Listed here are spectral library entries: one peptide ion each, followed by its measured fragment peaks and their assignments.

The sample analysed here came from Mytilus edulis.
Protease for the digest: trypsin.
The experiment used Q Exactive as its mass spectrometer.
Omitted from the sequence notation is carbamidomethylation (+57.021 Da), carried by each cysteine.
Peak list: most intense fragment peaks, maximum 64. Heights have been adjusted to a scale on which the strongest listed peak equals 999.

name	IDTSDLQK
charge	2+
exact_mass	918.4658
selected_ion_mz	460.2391
mz  relative abundance  Ion
69.070  53
70.065  146
72.081  146
74.060  66  immonium T
84.045  80  immonium Q-NH3
84.081  110  immonium K-NH3
86.096  999  immonium L/I
87.055  34
88.039  23  immonium D
101.071  30  immonium Q
102.055  33
110.071  48
113.071  33
120.080  44
124.039  165
129.102  120  y1-H2O
130.086  126  y1-NH3
136.075  75
141.065  64
147.112  80  y1
157.096  30
157.133  28
159.112  34
175.106  40
175.119  102
183.113  46
185.091  35
187.143  23
188.037  78
195.075  30
201.122  117  a2
203.101  38
205.063  68
212.102  40
217.081  26  internal DT
229.117  99  b2
242.148  33  internal LQ
244.128  30
248.160  41
257.159  37  y2-H2O
258.144  70  y2-NH3
272.169  35
275.170  43  y2
276.099  37
304.112  40  internal DTS
357.212  37
361.243  26
366.181  24
369.221  31
388.254  31  y3
401.284  26
419.139  34  internal DTSD
428.235  39
531.285  73
532.223  25  b5
590.310  39  y5
601.400  25
604.363  49
644.368  60
691.359  119  y6
715.406  147
717.445  51
788.373  46  y7-H2O
806.383  102  y7
Reliability: 99%

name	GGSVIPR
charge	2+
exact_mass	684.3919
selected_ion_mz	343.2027
mz  relative abundance  Ion
60.045  162  immonium S
60.056  23
69.070  24
70.029  55
70.065  232  immonium P
72.081  319  immonium V
84.081  26
86.096  422  immonium L/I
87.055  240  a2
99.055  29
110.071  65
112.087  39  immonium R-NH3
115.050  142  b2
115.086  30
116.071  21
120.080  32
129.102  25
136.075  48
140.081  30
141.102  268
145.060  31  internal GS
147.112  21
156.076  61
157.060  41
158.091  46  y1-NH3
159.112  340  internal SV-CO
169.096  54  internal SV-H2O
174.086  46  a3
175.118  486  y1
184.071  94  b3-H2O
185.164  69  internal VI-CO
187.107  98  internal SV
193.130  32
195.075  28
198.122  87
201.573  24
202.081  126  b3
212.138  35
213.159  20  internal VI
223.112  25
226.118  79
238.118  20
253.093  32
254.160  42  y2-H2O
254.181  44
255.144  497  y2-NH3
272.170  919  y2
283.139  88  b4-H2O
293.076  56
305.686  175  y6-H2O^2
338.181  30
349.233  42
356.679  26
360.129  22
367.244  30  y3-H2O
368.227  67  y3-NH3
385.254  999  y3
395.198  45
414.191  27
452.223  185
484.322  396  y4
494.305  34
565.305  46
571.354  162  y5
Reliability: 99%

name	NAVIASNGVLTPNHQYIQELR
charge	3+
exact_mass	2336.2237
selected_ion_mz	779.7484
mz  relative abundance  Ion
175.119  96  y1
181.096  79
186.087  333  b2
226.118  174
241.081  236
245.076  95
253.093  73
257.160  78  a3
259.093  124
268.128  117  b3-NH3
285.155  559  b3
288.201  101  y2
310.138  108
330.139  69  internal ASNG
341.108  158
352.112  88
470.146  112
513.228  108
545.304  73  y4
579.290  72
599.191  76
640.825  79  y10-NH3^2
649.335  176  y10^2
658.384  64  y5
699.858  86  y11^2
700.358  94  y11^2 M+1
760.328  68
784.310  100
808.391  89
821.448  172  y6
822.461  77
830.471  102
834.940  81
842.480  74
859.390  117
877.338  91
891.458  64  y15^2
923.404  212
924.419  102
935.506  82
949.509  153  y7
960.510  75
961.508  106
961.988  68  y17-NH3^2
970.498  159  y17^2
972.533  419
992.358  88
1018.530  65  y18-NH3^2
1027.044  160  y18^2
1051.479  136
1086.567  121  y8
1101.572  114
1110.601  64
1137.481  85
1200.606  64  y9
1202.620  109
1251.602  93
1252.543  65
1280.637  90  y10-NH3
1297.661  999  y10
1317.664  72
1354.688  65
1398.706  318  y11
1511.795  312  y12
Reliability: 99%

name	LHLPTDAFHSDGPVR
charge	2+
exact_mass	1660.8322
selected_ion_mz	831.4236
mz  relative abundance  Ion
114.387  15
115.130  15
117.102  21
123.115  18
127.701  17
129.102  46
144.646  17
166.060  89
169.097  20
171.762  22
175.119  47  y1
186.123  26
211.108  21
212.103  247
213.087  24
223.155  114  a2
228.133  37
234.124  152
251.125  45
251.150  837  b2
283.175  33
287.600  27
311.170  168
314.135  36  internal PTD
346.223  35  b3-H2O
364.234  509  b3
410.239  30
428.262  453  y4
536.219  26
630.313  51  y6
635.024  32
641.303  42  y12-NH3^2
649.309  57
650.311  128
675.999  30
706.350  119  y13^2
717.352  48
717.847  53
754.216  31
767.376  45  y7
778.346  134
877.418  60
878.437  36
914.448  40  y8
923.187  33
960.449  134
985.479  200  y9
1001.270  34
1024.449  113
1059.512  205
1065.144  39
1121.153  31
1123.527  57
1201.565  39  y11
1223.590  39
1281.609  54
1298.609  999  y12
1369.696  192
1370.678  218
1411.713  199  y13
1412.688  108
1433.672  54
Reliability: 99%

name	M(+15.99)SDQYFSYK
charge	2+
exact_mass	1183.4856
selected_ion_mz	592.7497
mz  relative abundance  Ion
84.045  370  immonium Q-NH3
84.081  681  immonium K-NH3
86.097  999
88.039  73  immonium D
98.060  122
101.071  247  immonium Q
102.055  174
110.071  280
115.049  60
120.080  673  immonium F
127.087  69
129.066  104
129.102  749  y1-H2O
130.086  489  y1-NH3
136.075  785  immonium Y
143.081  153
143.117  202
147.112  652  y1
169.133  131
171.076  63  b2-CH4SO
171.112  65
173.092  61
173.128  73
175.119  350
183.148  126
185.054  157
197.128  75
199.179  161
203.085  146
207.079  219  a2
215.138  166
219.115  66
223.106  75
227.175  148
230.076  64
233.131  118
235.074  214  b2
239.094  126
240.133  62
244.093  74
276.167  61
285.008  140
310.175  336  y2
313.113  186
341.107  75
347.165  73
355.067  259
397.208  553  y3
460.249  210
544.275  450  y4
571.307  263
573.332  123
669.299  64
671.313  171
684.393  146
707.338  418  y5
815.464  218
818.364  326  y6-NH3
835.396  73  y6
874.454  167
950.419  187  y7
1037.449  149  y8
1047.434  192
1048.452  75
Reliability: 99%